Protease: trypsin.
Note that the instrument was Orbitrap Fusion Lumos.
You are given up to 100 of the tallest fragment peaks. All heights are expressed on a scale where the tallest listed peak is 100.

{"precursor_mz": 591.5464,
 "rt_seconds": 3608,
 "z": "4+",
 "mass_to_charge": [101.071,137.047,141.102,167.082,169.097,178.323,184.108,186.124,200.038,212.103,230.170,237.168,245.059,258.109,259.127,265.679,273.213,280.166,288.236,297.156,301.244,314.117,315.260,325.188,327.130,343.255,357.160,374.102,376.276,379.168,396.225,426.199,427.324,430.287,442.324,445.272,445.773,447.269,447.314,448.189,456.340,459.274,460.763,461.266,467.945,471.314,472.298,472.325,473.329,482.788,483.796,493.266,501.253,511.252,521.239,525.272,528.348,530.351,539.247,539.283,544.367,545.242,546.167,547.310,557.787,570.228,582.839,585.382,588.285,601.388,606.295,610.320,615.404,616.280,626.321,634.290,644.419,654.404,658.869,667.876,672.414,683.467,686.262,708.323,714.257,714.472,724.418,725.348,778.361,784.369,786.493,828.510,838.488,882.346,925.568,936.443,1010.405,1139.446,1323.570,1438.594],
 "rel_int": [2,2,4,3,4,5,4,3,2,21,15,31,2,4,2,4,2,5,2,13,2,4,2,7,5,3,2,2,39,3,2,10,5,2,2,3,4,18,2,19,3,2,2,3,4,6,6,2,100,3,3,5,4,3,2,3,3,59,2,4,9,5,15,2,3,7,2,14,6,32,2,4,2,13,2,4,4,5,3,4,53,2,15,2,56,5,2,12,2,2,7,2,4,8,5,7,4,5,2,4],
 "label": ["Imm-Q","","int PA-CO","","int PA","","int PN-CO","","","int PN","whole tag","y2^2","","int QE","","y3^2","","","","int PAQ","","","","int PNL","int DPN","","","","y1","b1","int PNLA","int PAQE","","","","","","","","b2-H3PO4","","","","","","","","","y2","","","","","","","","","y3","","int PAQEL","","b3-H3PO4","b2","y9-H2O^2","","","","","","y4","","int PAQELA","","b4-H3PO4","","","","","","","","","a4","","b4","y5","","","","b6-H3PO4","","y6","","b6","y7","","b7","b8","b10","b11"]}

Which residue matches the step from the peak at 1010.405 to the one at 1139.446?
Spacing 129.041 -> glutamate (E), residue mass 129.043.

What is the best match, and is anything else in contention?
  [TMT6plex]-C[Methylthio]S[Phospho]PAPAQELADPNLAGPK[TMT6plex] 0.99

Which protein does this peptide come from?
Unconventional myosin-XVIIIa (Myo18a, A0A4Y5WWJ7), residues 234 to 251.

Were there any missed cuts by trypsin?
No site was missed.

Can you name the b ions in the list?
b1, b2, b4, b6, b7, b8, b10 and b11.

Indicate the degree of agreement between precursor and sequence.
Using the theoretical m/z of 591.5440, one obtains an error of +4.1 ppm.